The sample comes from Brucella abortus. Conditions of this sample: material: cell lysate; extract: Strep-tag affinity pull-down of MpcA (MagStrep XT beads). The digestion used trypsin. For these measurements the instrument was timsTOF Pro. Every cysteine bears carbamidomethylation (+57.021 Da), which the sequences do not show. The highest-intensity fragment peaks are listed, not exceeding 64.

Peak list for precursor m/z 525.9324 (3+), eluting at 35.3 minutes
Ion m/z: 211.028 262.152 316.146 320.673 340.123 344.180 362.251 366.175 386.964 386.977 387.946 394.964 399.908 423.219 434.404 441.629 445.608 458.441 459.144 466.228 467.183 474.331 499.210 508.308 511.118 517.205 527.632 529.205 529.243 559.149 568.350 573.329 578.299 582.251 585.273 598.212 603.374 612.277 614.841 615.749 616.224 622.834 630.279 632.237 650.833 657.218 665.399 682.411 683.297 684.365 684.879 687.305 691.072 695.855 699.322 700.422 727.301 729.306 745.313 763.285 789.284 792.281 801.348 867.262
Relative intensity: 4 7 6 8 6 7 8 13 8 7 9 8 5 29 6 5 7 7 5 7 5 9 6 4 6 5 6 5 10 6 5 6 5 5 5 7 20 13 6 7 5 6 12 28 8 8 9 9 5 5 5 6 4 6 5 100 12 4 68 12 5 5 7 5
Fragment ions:
474.331  y4
603.374  y5 +E
700.422  y6 +P
366.175  b3 +IHD
529.243  b4 +Y
630.279  b5 +T
745.313  b6 +D
682.411  y6-H2O
612.277  b5-H2O
727.301  b6-H2O
344.180  int(EIT)
517.205  int(HDYT)
Leading candidate: IHDYTDMPEITLK 0.99
Chemical formula: C70H110N16O23S
Error: +6.5 ppm
Explained intensity: 43%
Cleavages seen: 7 of 12
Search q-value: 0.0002
From protein: Inorganic pyrophosphatase (ppa, Q57AR2)
Protein positions: 121-133
Taxon: Brucella abortus
Order taken from the database: I1-D3, I10-K13